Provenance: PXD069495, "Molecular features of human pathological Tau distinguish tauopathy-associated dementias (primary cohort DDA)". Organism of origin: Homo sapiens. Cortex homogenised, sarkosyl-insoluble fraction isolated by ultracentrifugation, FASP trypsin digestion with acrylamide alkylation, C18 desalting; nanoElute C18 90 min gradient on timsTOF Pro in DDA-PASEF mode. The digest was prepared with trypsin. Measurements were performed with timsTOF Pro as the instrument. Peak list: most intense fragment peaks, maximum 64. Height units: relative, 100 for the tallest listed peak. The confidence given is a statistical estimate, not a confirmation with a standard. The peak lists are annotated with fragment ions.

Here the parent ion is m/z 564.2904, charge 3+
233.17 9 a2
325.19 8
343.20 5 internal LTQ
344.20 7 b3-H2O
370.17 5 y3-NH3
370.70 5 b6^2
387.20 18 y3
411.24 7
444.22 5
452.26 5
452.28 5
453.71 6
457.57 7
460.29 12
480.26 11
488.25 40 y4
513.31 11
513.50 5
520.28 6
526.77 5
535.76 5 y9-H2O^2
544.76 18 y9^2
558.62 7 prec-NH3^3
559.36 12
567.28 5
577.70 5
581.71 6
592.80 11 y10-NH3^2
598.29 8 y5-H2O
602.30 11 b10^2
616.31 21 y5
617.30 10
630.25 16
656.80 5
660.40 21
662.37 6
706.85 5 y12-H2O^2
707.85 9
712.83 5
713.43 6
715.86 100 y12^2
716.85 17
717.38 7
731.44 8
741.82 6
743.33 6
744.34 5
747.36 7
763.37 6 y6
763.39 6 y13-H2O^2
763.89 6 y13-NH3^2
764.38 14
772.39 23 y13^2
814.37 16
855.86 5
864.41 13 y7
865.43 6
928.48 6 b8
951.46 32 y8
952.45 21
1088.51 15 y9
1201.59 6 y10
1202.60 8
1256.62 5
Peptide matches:
1. FLTQLHSTFQTPDR, confident, 99%
Modifications: none
Calculated mass: 1689.8475 Da
Error: +1.1 ppm
Explained intensity: 54%
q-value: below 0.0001
From protein: Protein kinase C gamma type (PRKCG, P05129)
Protein positions: 416-429
Organism: Homo sapiens
Order taken from the database: T3-Q4, P12-R14